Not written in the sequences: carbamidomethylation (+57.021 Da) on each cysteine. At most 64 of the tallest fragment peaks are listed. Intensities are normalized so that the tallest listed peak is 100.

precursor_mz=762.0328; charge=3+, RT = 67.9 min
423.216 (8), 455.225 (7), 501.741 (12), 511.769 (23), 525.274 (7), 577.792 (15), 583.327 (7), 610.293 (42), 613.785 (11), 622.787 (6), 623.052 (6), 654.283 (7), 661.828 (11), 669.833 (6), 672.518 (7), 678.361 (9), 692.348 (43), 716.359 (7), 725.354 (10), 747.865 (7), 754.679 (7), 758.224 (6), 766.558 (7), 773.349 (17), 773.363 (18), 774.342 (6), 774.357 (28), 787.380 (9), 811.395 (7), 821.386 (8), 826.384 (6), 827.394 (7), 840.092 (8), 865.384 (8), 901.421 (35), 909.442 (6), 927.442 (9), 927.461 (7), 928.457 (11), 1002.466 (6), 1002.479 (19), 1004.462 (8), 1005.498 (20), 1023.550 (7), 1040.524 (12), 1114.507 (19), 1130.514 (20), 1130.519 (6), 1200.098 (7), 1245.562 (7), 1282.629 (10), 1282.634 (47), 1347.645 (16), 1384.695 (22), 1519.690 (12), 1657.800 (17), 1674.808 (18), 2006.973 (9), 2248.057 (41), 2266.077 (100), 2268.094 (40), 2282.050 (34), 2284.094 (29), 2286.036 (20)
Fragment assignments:
m/z 610.293: y5
m/z 773.363: y6 +Y
m/z 901.421: y7 +Q
m/z 1002.466: y8 +T
m/z 501.741: y8^2
m/z 1130.519: y9 +Q
m/z 622.787: y10^2 +N
m/z 725.354: b7
m/z 927.461: b9 +TT
m/z 1040.524: b10 +L
m/z 577.792: b11^2 +N
m/z 1282.634: b12 +Q
m/z 692.348: b13^2 +T
m/z 1674.808: b15 +QY
m/z 613.785: y10-H2O^2
m/z 909.442: b9-H2O
m/z 455.225: b9-H2O^2
m/z 511.769: b10-H2O^2
m/z 747.865: b14-NH3^2
m/z 1657.800: b15-NH3
m/z 2284.094: precursor
Call: GHITTQSTTLNQTQYSFNSR
Match confidence: 0.90
Mods: none
Calculated monoisotopic mass: 2283.0880 Da
Matched intensity: 37%
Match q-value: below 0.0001
Measured neutral mass: 2283.077 Da
Stretches of unproven order: G1-S7, S16-R20

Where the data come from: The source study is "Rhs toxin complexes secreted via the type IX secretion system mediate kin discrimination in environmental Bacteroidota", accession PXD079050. The sample under study is from Chryseobacterium nematophagum. Conditions of this sample: material: culture supernatant (secreted proteins); time: overnight culture; extract: TCA precipitation. Enzyme: trypsin. The instrument was timsTOF HT.